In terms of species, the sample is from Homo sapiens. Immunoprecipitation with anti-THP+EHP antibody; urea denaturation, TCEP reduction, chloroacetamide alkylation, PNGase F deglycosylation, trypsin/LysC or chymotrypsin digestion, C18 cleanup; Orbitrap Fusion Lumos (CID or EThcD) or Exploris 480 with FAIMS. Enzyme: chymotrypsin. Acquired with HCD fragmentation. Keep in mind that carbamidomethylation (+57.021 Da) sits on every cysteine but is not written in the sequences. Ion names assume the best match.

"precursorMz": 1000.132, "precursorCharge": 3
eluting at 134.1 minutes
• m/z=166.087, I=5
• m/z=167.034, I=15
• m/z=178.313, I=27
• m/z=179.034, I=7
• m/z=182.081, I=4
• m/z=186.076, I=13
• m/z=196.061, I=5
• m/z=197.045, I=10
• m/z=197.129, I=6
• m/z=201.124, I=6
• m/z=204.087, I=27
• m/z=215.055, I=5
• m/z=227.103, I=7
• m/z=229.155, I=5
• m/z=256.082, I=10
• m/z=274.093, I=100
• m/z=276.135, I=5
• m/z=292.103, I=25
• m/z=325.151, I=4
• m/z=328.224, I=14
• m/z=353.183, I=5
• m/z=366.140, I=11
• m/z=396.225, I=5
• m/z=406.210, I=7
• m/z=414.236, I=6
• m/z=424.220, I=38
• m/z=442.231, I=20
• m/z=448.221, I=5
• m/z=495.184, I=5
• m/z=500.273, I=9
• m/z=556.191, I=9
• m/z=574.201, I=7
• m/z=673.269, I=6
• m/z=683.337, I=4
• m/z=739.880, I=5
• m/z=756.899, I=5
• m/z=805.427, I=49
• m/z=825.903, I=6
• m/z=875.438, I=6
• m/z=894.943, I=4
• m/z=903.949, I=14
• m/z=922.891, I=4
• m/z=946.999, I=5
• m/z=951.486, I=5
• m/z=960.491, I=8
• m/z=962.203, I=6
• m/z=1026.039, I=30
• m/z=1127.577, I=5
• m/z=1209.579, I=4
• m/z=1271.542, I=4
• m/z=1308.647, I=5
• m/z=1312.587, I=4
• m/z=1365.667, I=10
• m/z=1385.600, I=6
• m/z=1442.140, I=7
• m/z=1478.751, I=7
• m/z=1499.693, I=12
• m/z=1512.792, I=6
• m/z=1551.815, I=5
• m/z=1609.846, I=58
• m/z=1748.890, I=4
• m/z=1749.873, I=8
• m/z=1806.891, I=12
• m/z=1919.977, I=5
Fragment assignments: none
Peptide matches: unidentified
Neutral mass: 2997.374 Da